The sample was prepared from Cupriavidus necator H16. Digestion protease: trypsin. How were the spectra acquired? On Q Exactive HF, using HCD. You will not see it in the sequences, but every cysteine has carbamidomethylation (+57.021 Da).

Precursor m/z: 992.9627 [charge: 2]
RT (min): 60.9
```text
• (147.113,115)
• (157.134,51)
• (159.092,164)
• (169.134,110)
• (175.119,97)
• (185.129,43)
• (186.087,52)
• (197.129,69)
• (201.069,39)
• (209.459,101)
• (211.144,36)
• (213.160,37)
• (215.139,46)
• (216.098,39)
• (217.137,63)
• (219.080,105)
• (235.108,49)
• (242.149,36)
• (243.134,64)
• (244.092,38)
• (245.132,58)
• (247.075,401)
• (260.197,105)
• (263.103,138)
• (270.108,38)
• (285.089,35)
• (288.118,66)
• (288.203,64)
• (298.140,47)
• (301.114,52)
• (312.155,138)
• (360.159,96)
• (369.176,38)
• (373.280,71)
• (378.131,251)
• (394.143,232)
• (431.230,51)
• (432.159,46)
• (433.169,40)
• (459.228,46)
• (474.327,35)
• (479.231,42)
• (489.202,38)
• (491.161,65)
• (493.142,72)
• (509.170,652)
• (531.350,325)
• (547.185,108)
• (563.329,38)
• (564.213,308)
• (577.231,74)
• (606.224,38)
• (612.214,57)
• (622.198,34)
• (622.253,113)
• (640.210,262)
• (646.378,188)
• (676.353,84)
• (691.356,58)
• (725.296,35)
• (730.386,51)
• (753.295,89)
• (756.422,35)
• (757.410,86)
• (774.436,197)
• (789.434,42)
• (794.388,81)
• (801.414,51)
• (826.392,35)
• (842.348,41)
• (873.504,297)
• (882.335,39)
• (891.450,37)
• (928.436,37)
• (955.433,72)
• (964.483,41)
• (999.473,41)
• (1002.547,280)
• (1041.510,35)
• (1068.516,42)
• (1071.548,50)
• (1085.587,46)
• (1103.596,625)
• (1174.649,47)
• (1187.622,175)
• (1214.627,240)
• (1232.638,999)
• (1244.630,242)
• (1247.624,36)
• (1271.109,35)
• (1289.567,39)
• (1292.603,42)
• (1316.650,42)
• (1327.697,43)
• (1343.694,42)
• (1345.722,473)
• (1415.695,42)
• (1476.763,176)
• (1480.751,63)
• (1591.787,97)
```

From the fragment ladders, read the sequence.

The neutral mass calculated from the precursor m/z 992.9627 and charge 2+ is 1983.911 Da.

Start at 19.018 (water plus a proton) and follow the y series from the C-terminus:
y1 147.113: +128.095 = K
y2 260.197: +113.084 = L/I
y3 373.280: +113.083 = L/I
y4 474.327: +101.047 = T
y5 531.350: +57.023 = G
y6 646.378: +115.028 = D
y7 774.436: +128.058 = Q
y8 873.504: +99.068 = V
y9 1002.547: +129.043 = E
y10 1103.596: +101.049 = T
y11 1232.638: +129.042 = E
y12 1345.722: +113.084 = L/I
y13 1476.763: +131.041 = M
y14 1591.787: +115.024 = D
Spacing between the final y ion and MH+: 393.13 = an open gap

b series from the N-terminal end, starting value H+ (1.007):
b2 247.075: +246.068 = maybe D + M; order not shown
b3 394.143: +147.068 = F
b4 509.170: +115.027 = D
b5 640.210: +131.040 = M
b6 753.295: +113.085 = L/I
b7 882.335: +129.040 = E

So far the sequence reads <246.068>FDMLETEVQDGTLLK, with masses in place of the unread parts. I and L are not distinguished.

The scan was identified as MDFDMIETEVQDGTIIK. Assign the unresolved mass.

MD weighs 246.067, for the gap of 246.068.
Peptide mass: 1983.917 Da (calculated).

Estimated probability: 0.99
Fragment ions: 147.11 (y(1)); 197.13 (TI-18 internal); 215.14 (TI internal); 216.10 (QD-28 internal); 217.14 (MI-28 internal); 219.08 (a(2)); 235.11 (DF-28 internal); 243.13 (IE internal); 244.09 (QD internal); 245.13 (MI internal); 247.08 (b(2)); 260.20 (y(2)); 263.10 (DF internal); 301.11 (QDG internal); 360.16 (DMI internal); 373.28 (y(3)); 378.13 (DFD internal); 394.14 (b(3)); 474.33 (y(4)); 489.20 (DMIE internal); 491.16 (b(4)-18); 509.17 (b(4)); 531.35 (y(5)); 612.21 (a(5)); 622.20 (b(5)-18); 640.21 (b(5)); 646.38 (y(6)); 725.30 (a(6)); 753.30 (b(6)); 756.42 (y(7)-18); 757.41 (y(7)-17); 774.44 (y(7)); 873.50 (y(8)); 882.34 (b(7)); 1002.55 (y(9)); 1085.59 (y(10)-18); 1103.60 (y(10)); 1214.63 (y(11)-18); 1232.64 (y(11)); 1345.72 (y(12)); 1476.76 (y(13)); 1591.79 (y(14))